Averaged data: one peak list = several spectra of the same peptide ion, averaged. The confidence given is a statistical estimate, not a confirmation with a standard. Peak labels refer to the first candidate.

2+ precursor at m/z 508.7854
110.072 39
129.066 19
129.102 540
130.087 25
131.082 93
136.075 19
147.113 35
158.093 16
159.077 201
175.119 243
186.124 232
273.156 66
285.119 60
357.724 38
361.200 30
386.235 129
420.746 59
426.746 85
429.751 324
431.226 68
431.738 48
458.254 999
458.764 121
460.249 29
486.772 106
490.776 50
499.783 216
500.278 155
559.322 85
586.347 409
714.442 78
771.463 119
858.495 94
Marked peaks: a2 = 131.082 | y1-NH3 = 158.093 | b2 = 159.077 | y1 = 175.119 | GK internal = 186.124 | SGK internal = 273.156 | b4-H2O = 285.119 | y5++ = 357.724 | y2 = 361.200 | y6++ = 386.235 | y7-H2O++ = 420.746 | y7++ = 429.751 | b5 = 431.226 | y3 = 458.254 | parent-H2O++ = 499.783 | parent-NH3++ = 500.278 | b6 = 559.322 | y4 = 586.347 | y5 = 714.442 | y6 = 771.463 | y7 = 858.495
What it could be:
1. TGSGKKPWR (99%)
Mods: none | Chemical formula: C45H73N15O12 | Cleavages seen: 7 of 8 | From protein: Large ribosomal subunit protein uL4 (rplD, P60723) | Location: 53-61

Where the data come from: Origin (species): Escherichia coli. Fragmentation by HCD.